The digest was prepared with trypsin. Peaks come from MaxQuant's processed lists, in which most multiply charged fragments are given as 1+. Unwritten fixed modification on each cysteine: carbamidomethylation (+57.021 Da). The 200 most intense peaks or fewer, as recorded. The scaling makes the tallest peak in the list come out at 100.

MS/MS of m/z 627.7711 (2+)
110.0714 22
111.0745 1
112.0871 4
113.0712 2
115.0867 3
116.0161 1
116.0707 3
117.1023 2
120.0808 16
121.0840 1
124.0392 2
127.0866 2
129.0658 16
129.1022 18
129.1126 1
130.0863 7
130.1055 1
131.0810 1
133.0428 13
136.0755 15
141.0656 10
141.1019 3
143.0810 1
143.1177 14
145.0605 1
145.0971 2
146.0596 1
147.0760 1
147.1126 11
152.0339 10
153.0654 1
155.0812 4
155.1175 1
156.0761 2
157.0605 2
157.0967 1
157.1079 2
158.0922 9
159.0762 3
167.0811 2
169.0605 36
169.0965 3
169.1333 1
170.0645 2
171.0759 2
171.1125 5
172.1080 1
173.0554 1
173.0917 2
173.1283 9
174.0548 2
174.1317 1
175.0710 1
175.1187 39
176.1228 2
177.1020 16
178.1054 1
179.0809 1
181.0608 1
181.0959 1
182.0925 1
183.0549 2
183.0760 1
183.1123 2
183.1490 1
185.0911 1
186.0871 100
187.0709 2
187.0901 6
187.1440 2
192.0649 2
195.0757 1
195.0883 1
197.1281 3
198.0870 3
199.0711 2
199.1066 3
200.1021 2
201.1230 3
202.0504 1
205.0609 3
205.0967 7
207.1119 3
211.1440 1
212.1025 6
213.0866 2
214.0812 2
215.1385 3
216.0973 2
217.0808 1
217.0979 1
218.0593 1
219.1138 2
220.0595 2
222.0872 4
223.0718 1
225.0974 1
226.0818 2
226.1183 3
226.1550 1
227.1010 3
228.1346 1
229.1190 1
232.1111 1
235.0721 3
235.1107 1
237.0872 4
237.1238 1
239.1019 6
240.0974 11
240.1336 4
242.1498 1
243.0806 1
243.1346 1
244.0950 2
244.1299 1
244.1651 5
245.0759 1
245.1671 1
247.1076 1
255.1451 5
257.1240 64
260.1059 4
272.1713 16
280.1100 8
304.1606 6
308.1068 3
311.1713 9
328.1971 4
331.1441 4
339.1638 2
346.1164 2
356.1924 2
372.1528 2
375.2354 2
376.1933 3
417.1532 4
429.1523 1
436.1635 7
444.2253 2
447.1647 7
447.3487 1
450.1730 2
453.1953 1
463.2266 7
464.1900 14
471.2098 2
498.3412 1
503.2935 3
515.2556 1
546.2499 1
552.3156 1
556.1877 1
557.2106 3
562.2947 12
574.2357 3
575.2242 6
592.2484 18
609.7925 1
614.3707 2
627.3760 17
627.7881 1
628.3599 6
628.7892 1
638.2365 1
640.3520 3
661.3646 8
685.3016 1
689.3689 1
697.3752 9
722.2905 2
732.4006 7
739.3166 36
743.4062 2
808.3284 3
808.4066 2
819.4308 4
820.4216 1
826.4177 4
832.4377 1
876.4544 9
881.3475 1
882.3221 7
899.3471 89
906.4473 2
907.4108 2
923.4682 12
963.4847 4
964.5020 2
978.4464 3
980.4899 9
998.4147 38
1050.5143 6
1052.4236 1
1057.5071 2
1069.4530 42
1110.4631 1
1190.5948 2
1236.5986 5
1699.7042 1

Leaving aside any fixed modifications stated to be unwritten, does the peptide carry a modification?
None.

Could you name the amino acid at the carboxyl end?
The residue is arginine (R).

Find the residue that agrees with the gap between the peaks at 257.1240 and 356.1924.
The peaks are 99.0684 apart, matching valine (V) with residue mass 99.0684.

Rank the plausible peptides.
GQAVCFQCER [almost certain]

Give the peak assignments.
imm. R-NH3 112.0871, imm. F 120.0808, imm. F isotope 121.0840, imm. R 129.1126, imm. C(cam) 133.0428, int AV-CO 143.1177, y1-H2O 157.1079, a2 158.0922, b2-NH3 169.0605, b2-NH3 isotope 170.0645, int AV 171.1125, int QA-CO 172.1080, y1 175.1187, y1 isotope 176.1228, b2 186.0871, b2 isotope 187.0901, int QA 200.1021, int VC-CO 232.1111, b3-NH3 240.0974, b3 257.1240, int VC 260.1059, int CF-CO 280.1100, y2 304.1606, int CF 308.1068, a4 328.1971, int AVC 331.1441, b4-NH3 339.1638, b4 356.1924, int CFQ 436.1635, y3-NH3 447.1647, y6^2+ 450.1730, y3 464.1900, y4-H2O 574.2357, y4-NH3 575.2242, y4 592.2484, y5-NH3 722.2905, y5 739.3166, y6-NH3 882.3221, y6 899.3471, y7 998.4147, y8-NH3 1052.4236, y8 1069.4530

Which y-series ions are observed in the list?
y1, y2, y3, y4, y5, y6, y7 and y8.

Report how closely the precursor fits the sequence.
Calculation gives m/z 627.7713, hence an error of -0.4 ppm.